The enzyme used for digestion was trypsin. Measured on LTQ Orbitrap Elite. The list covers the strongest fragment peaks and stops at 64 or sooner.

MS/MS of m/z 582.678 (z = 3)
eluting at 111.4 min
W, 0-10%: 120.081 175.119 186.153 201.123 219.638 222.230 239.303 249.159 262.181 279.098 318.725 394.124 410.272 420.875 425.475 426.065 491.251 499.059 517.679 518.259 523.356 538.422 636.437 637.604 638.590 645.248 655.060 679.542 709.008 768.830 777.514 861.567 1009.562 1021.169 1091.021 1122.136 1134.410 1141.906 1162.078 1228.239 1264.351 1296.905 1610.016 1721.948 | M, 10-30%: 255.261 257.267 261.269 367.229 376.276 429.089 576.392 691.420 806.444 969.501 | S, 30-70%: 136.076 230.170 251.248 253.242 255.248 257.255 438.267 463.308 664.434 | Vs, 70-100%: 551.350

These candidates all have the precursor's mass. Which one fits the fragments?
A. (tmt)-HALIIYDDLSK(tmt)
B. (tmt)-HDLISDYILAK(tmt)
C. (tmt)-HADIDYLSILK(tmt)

(A)

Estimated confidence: 0.99
Annotated peaks:
136.076,Y immonium
201.123,int(LS)
219.638,b2++
230.170,tag ion
279.098,int(YD)
367.229,b1+
376.276,y1+
394.124,int(YDD)
410.272,a2+
438.267,b2+
463.308,y2+
523.356,a3+
551.350,b3+
576.392,y3+
636.437,a4+
664.434,b4+
691.420,y4+
777.514,b5+
806.444,y5+
969.501,y6+